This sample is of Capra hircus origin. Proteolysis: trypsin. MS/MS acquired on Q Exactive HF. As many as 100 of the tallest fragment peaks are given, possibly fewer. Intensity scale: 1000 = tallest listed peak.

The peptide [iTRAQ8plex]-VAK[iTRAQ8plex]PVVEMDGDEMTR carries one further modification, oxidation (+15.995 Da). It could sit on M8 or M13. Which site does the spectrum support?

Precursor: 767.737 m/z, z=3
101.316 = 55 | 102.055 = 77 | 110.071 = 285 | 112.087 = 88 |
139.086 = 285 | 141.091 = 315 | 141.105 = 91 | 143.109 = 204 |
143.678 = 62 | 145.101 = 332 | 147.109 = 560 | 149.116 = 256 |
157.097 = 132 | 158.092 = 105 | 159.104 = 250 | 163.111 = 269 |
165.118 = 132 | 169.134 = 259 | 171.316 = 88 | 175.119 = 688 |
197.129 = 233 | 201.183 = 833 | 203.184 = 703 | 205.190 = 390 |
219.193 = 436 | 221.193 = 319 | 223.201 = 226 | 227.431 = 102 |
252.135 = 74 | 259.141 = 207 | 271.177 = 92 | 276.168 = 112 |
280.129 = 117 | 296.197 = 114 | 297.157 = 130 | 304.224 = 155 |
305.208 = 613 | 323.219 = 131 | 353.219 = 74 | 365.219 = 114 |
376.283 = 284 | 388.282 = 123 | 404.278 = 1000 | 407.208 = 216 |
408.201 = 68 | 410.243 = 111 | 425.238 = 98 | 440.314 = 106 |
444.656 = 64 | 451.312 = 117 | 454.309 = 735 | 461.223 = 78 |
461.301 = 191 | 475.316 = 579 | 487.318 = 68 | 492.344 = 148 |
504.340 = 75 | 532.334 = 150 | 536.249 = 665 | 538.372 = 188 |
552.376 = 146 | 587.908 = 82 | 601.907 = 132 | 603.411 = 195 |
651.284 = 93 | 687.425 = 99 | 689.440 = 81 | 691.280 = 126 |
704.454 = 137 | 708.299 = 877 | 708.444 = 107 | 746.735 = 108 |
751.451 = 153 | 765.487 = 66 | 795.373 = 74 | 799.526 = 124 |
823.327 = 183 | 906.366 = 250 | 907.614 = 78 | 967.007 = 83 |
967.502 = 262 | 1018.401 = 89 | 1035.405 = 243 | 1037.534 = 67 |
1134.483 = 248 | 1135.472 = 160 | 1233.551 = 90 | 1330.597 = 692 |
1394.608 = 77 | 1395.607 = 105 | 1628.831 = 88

It is on M8, making the peptide [iTRAQ8plex]-VAK[iTRAQ8plex]PVVEM[Oxidation]DGDEMTR. M8 accounts for y3 at 407.208, y4 at 536.249 and y6 at 708.299, which M13 cannot do.

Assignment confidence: confident
What each peak is: 102.055 -> E immonium, 112.087 -> R-NH3 immonium, 158.092 -> y1-NH3, 175.119 -> y1, 259.141 -> y2-NH3, 276.168 -> y2, 296.197 -> internal PVV, 376.283 -> a1, 404.278 -> b1, 407.208 -> y3, 425.238 -> internal PVVE, 454.309 -> b3²⁺, 475.316 -> b2, 536.249 -> y4, 552.376 -> b5²⁺, 601.907 -> b6²⁺, 651.284 -> y5, 691.280 -> y6-NH3, 708.299 -> y6, 823.327 -> y7, 906.366 -> y8-CH4SO, 907.614 -> b3, 1035.405 -> y9-CH4SO, 1233.551 -> y11-CH4SO, 1330.597 -> y12-CH4SO, 1394.608 -> y12, 1395.607 -> y12 13C